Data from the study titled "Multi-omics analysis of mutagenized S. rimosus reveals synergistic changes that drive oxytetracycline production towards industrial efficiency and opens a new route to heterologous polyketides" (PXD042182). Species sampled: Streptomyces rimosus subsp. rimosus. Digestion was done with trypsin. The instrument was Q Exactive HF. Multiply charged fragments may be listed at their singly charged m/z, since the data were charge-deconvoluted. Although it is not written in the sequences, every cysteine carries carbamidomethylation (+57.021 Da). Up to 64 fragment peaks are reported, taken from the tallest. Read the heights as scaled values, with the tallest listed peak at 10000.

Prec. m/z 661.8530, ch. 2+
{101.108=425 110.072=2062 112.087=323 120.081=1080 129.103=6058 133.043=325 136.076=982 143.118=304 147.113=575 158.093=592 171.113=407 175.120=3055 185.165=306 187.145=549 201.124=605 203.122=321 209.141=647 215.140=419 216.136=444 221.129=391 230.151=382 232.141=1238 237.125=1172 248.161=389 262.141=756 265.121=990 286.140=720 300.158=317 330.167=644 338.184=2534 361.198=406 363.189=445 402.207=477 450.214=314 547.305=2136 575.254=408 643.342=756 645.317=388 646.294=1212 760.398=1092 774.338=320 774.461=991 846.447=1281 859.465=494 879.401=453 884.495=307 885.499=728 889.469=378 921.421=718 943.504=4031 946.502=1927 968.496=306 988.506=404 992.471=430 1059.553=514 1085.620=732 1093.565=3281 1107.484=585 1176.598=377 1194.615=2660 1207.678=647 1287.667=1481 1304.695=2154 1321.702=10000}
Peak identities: 175.12 y1, 774.46 y7, 889.47 y8, 946.50 y9, 1093.57 y10, 1194.62 y11, 230.15 b2, 158.09 y1-NH3, 643.34 y6-H2O, 1176.60 y11-H2O, 645.32 b6-NH3, 101.11 a1, 286.14 int(GDI), 300.16 int(DIA), 112.09 imm R-NH3, 120.08 imm F
Peptide candidates:
#1 KTFGDIANTTVR [probable]
Modifications: none
Formula: C57H95N17O19
Calculated monoisotopic mass: 1321.6990 Da
Mass error: -5.7 ppm
Bonds covered: 6 of 11